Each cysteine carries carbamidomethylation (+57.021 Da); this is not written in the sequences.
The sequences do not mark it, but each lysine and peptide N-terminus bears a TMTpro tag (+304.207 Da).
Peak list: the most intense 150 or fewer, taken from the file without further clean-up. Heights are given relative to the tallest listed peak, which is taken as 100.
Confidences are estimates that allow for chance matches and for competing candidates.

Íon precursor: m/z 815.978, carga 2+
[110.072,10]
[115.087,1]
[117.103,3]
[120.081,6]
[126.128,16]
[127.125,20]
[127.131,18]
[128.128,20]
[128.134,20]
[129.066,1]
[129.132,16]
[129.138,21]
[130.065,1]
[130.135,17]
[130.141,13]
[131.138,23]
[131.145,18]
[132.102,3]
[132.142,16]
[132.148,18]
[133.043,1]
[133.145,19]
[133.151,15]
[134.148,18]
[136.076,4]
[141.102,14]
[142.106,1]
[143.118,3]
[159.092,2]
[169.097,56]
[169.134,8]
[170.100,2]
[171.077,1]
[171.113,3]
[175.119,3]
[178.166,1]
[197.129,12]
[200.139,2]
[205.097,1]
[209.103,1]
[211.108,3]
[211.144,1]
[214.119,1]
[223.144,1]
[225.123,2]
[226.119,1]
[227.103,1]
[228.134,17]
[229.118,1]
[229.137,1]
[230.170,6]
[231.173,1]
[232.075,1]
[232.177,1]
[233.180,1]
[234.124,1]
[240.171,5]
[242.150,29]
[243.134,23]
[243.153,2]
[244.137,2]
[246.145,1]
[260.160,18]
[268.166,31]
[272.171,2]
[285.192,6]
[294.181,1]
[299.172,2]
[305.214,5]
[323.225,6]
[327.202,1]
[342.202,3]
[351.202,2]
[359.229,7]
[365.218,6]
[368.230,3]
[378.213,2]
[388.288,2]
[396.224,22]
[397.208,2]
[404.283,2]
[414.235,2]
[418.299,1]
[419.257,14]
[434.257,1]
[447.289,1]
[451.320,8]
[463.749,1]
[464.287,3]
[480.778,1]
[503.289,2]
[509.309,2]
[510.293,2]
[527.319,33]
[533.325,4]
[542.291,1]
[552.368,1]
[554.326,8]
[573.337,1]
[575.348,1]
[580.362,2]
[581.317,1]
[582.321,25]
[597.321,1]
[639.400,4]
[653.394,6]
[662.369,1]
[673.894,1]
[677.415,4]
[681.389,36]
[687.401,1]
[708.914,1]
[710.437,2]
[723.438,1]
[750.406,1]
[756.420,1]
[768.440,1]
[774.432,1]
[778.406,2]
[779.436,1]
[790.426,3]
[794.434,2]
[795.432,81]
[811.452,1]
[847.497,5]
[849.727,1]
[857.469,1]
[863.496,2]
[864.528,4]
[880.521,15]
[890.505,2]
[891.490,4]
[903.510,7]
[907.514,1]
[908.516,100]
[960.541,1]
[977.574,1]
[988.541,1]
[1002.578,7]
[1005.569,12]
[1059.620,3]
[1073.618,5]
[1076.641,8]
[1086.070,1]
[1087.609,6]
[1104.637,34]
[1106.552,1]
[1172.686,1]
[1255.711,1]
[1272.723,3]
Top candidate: NYVNLPVPAVQL (high)
Modifications: only the fixed ones | Calculated monoisotopic mass: 1629.9415 Da | Matched intensity: 84% | Bonds covered: 9 of 11 | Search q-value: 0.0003 | Protein: Large ribosomal subunit protein uL2 (MRPL2, A0A9F2QTX2) | Position in protein: 285-296 | Species: Python bivittatus | Residues the ladder does not order: P8-A9, Q11-L12
Labelled peaks:
y2 260.160
y3 359.229
y5 527.319
y7 723.438
b1 419.257
b2 582.321
b3 681.389
b4 795.432
b5 908.516
b6 1005.569
b7 1104.637
b9 1272.723
y2-18 242.150
y2-17 243.134
y3-17 342.202
y5-17 510.293
b4-17 778.406
b5-18 890.505
b5-17 891.490
b6-17 988.541
b7-17 1087.609
b9-17 1255.711
a2 554.326
a3 653.394
a5 880.521
a6 977.574
a7 1076.641
PA-28 internal 141.102
AV-28 internal 143.118
PA internal 169.097
PV-28 internal 169.134
AV internal 171.113
PV internal 197.129
NL-28 internal 200.139
LP internal 211.144
VN internal 214.119
NL internal 228.134
VPA internal 268.166
PVP internal 294.181
AVQ internal 299.172
VNL internal 327.202
PVPA internal 365.218
PAVQ internal 396.224
PVPAV internal 464.287
immonium Y 136.076
tag ion 305.214
tag reporter 126.128
tag reporter 127.125
tag reporter 127.131
tag reporter 128.128
tag reporter 128.134
tag reporter 129.132
tag reporter 129.138
tag reporter 130.135
tag reporter 130.141
tag reporter 131.138
tag reporter 131.145
tag reporter 132.142
tag reporter 132.148
tag reporter 133.145
tag reporter 133.151
tag reporter 134.148
PA-28 internal isotope 142.106
PA internal isotope 170.100
NL internal isotope 229.137
y2-18 isotope 243.153
y2-17 isotope 244.137

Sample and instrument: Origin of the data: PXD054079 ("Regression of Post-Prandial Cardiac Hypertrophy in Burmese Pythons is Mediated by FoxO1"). The biological source of the sample is Python bivittatus. Experimental condition: material: heart ventricle tissue; mixed: pooled feeding timepoints (TMT multiplex). The protease here was trypsin. Measurements were performed with Q Exactive HF-X as the instrument. Fragments with a clear isotope pattern were recalculated as singly charged ions.